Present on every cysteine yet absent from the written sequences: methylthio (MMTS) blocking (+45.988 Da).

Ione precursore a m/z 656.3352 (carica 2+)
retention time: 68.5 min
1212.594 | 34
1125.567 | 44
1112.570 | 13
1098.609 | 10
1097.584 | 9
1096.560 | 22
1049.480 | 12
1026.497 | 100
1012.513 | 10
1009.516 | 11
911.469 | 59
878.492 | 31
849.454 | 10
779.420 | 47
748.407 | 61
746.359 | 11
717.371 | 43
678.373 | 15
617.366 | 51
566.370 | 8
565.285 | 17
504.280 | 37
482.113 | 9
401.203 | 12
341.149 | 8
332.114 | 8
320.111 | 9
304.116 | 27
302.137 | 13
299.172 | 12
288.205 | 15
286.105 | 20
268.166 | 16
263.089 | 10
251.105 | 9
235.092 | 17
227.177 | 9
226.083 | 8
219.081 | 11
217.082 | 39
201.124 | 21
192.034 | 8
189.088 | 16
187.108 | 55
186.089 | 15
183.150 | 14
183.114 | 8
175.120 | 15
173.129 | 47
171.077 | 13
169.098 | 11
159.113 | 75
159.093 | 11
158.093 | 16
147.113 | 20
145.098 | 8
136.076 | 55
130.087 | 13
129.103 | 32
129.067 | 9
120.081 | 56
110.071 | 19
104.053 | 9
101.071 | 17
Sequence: VSVDYMLSELR
Chance of being right: 99%
Modified residues: none; Molecular formula: C57H94N14O19S; Error: +1.4 ppm; Bonds covered: 9 of 10; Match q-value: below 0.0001; Protein: Membrane-anchored lipid-binding protein LAM4 (LAM4, P38800); Location: 1122-1132; Organism: Saccharomyces cerevisiae; Observed mass: 1310.656 Da
Ions assigned: 175.120 (y1) | 288.205 (y2) | 504.280 (y4) | 617.366 (y5) | 748.407 (y6) | 911.469 (y7) | 1026.497 (y8) | 1125.567 (y9) | 1212.594 (y10) | 187.108 (b2) | 401.203 (b4) | 158.093 (y1-NH3) | 169.098 (b2-H2O) | 268.166 (b3-H2O) | 159.113 (a2) | 173.129 (internal LS-CO) | 183.114 (internal LS-H2O) | 189.088 (internal SE-CO) | 201.124 (internal LS) | 217.082 (internal SE) | 302.137 (internal SVD) | 104.053 (imm. M) | 136.076 (imm. Y)

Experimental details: In terms of species, the sample is from Saccharomyces cerevisiae. Recorded for this sample: material: mitochondria; method: Orbitrap Exploris 480, DDA positive mode. The protease used was trypsin.